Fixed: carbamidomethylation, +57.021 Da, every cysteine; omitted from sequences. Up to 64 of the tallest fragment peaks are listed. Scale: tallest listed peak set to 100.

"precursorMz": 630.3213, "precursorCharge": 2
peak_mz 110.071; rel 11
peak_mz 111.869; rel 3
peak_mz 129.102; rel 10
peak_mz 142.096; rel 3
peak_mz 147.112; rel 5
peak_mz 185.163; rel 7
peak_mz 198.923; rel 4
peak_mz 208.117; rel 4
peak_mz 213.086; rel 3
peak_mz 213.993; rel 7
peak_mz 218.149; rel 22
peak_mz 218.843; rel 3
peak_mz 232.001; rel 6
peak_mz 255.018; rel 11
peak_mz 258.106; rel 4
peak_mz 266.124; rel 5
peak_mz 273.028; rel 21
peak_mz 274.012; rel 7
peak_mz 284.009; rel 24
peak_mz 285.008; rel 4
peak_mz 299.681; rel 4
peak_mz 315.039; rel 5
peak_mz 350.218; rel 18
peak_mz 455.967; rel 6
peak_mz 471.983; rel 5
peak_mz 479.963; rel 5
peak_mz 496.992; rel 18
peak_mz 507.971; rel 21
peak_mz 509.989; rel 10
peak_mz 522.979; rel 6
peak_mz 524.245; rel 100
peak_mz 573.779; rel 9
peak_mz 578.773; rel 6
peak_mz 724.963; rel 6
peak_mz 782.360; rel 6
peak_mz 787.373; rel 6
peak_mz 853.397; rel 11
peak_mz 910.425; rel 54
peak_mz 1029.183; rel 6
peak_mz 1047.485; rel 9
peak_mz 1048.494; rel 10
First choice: IVHGASNAYEAK, 99%
PTMs: none | Precursor mass error: -2.0 ppm | Bonds covered: 7 of 11 | Observed mass: 1258.628 Da | Residues whose order the peaks leave open: S6-E10
What each peak is:
peak_mz 110.071; rel 11; ion imm H
peak_mz 111.869; rel 3; ion unassigned
peak_mz 129.102; rel 10; ion y1-H2O
peak_mz 142.096; rel 3; ion unassigned
peak_mz 147.112; rel 5; ion y1
peak_mz 185.163; rel 7; ion a2
peak_mz 198.923; rel 4; ion unassigned
peak_mz 208.117; rel 4; ion unassigned
peak_mz 213.086; rel 3; ion unassigned
peak_mz 213.993; rel 7; ion unassigned
peak_mz 218.149; rel 22; ion y2
peak_mz 218.843; rel 3; ion unassigned
peak_mz 232.001; rel 6; ion unassigned
peak_mz 255.018; rel 11; ion unassigned
peak_mz 258.106; rel 4; ion unassigned
peak_mz 266.124; rel 5; ion HGA internal
peak_mz 273.028; rel 21; ion unassigned
peak_mz 274.012; rel 7; ion unassigned
peak_mz 284.009; rel 24; ion unassigned
peak_mz 285.008; rel 4; ion unassigned
peak_mz 299.681; rel 4; ion unassigned
peak_mz 315.039; rel 5; ion unassigned
peak_mz 350.218; rel 18; ion b3
peak_mz 455.967; rel 6; ion unassigned
peak_mz 471.983; rel 5; ion unassigned
peak_mz 479.963; rel 5; ion unassigned
peak_mz 496.992; rel 18; ion unassigned
peak_mz 507.971; rel 21; ion unassigned
peak_mz 509.989; rel 10; ion unassigned
peak_mz 522.979; rel 6; ion unassigned
peak_mz 524.245; rel 100; ion y10^2
peak_mz 573.779; rel 9; ion y11^2
peak_mz 578.773; rel 6; ion unassigned
peak_mz 724.963; rel 6; ion unassigned
peak_mz 782.360; rel 6; ion y7
peak_mz 787.373; rel 6; ion unassigned
peak_mz 853.397; rel 11; ion y8
peak_mz 910.425; rel 54; ion y9
peak_mz 1029.183; rel 6; ion unassigned
peak_mz 1047.485; rel 9; ion y10
peak_mz 1048.494; rel 10; ion y10 iso1

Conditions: Organism: Homo sapiens. These are HCD spectra.